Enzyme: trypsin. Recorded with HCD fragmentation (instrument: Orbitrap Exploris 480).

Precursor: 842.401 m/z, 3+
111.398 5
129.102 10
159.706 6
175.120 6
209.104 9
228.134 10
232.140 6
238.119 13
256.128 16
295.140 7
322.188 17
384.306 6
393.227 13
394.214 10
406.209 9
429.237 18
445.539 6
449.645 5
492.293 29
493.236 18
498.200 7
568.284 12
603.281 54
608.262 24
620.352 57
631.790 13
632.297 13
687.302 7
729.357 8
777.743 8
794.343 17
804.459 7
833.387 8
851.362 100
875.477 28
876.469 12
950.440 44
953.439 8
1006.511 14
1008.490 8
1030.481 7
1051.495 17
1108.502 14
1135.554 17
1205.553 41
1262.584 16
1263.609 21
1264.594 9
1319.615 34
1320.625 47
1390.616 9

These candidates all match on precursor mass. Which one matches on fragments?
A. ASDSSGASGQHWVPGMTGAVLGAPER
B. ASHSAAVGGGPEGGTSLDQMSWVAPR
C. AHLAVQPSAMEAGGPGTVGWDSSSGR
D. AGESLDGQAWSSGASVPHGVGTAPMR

AHLAVQPSAMEAGGPGTVGWDSSSGR, option C.

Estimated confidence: 0.99
Peak assignments: 175.12 y1 | 209.10 b2 | 228.13 internal VQ | 232.14 y2 | 238.12 y5-H2O 2+ | 256.13 internal PSA | 322.19 b3 | 393.23 b4 | 394.21 b8-NH3 2+ | 406.21 y4 | 429.24 b9-H2O 2+ | 492.29 b5 | 493.24 y5 | 568.28 b11 2+ | 603.28 y12 2+ | 608.26 y6 | 620.35 b6 | 631.79 y13 2+ | 687.30 y15-NH3 2+ | 729.36 b16-NH3 2+ | 794.34 y7 | 851.36 y8 | 875.48 b9 | 950.44 y9 | 953.44 y20 2+ | 1006.51 b10 | 1051.50 y10 | 1108.50 y11 | 1135.55 b11 | 1205.55 y12 | 1262.58 y13 | 1263.61 b13 | 1319.62 y14 | 1320.63 b14 | 1390.62 y15